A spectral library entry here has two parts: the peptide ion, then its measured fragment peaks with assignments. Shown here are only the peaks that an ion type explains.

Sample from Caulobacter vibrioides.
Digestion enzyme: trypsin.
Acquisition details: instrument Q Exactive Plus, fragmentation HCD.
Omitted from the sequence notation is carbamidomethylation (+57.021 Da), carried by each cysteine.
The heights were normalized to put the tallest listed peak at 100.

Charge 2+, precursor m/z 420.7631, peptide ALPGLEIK
Masse 70.066 Int. 77.6 = imm. P
Masse 86.097 Int. 100.0 = imm. L/I
Masse 129.102 Int. 7.5 = y1-H2O
Masse 147.113 Int. 16.9 = y1
Masse 155.081 Int. 5.8 = internal PG
Masse 157.134 Int. 75.7 = a2
Masse 185.128 Int. 15.1 = b2
Masse 260.196 Int. 9.2 = y2
Masse 268.165 Int. 6.6 = internal LPG
Masse 300.154 Int. 6.3 = internal GLE
Masse 328.702 Int. 59.2 = y6++
Masse 397.208 Int. 32.1 = internal PGLE
Masse 559.347 Int. 21.2 = y5
Masse 656.398 Int. 26.5 = y6
Assignment confidence: 95%